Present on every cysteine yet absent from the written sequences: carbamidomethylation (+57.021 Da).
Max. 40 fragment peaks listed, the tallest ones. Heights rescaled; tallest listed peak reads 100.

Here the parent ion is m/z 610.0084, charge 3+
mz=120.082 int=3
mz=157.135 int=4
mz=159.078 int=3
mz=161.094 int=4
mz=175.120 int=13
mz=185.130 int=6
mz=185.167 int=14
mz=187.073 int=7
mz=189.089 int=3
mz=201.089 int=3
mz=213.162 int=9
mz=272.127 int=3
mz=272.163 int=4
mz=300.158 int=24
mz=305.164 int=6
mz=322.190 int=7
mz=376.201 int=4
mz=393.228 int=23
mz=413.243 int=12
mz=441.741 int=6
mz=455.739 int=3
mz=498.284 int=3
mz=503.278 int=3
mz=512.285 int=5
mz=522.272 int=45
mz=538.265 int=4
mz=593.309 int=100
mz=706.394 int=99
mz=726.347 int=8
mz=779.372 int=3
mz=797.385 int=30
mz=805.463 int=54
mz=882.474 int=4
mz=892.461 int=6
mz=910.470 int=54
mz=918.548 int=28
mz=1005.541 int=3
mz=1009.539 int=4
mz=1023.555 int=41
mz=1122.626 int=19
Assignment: TSALTHDAILVIAEAFR (99%)
Mods: none
Precursor error: +7.8 ppm
Neutral mass: 1827.003 Da
Order taken from the database: T1-S2, A3-D7
Annotated peaks: 593.309 [y5], 706.394 [y6], 910.470 [b9], 805.463 [y7], 522.272 [y4], 1023.555 [b10], 797.385 [b8], 918.548 [y8], 300.158 [DAI internal], 393.228 [y3], 1122.626 [b11], 185.167 [LV-CO internal], 175.120 [y1], 413.243 [DAIL internal], 213.162 [LV internal], 726.347 [b7], 187.073 [DA internal], 322.190 [y2], 185.130 [AL internal], 892.461 [b9-H2O], 305.164 [y2-NH3], 512.285 [b10^2], 157.135 [AL-CO internal], 376.201 [y3-NH3], 161.094 [a2], 272.163 [SAL internal], 882.474 [a9], 779.372 [b8-H2O], 201.089 [AE internal], 189.089 [b2], 272.127 [AEA internal], 503.278 [b10-H2O^2], 120.082 [immonium F], 1005.541 [b10-H2O], 455.739 [b9^2], 159.078 [SA internal]

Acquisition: Material from Homo sapiens was analysed. Fragmented using HCD.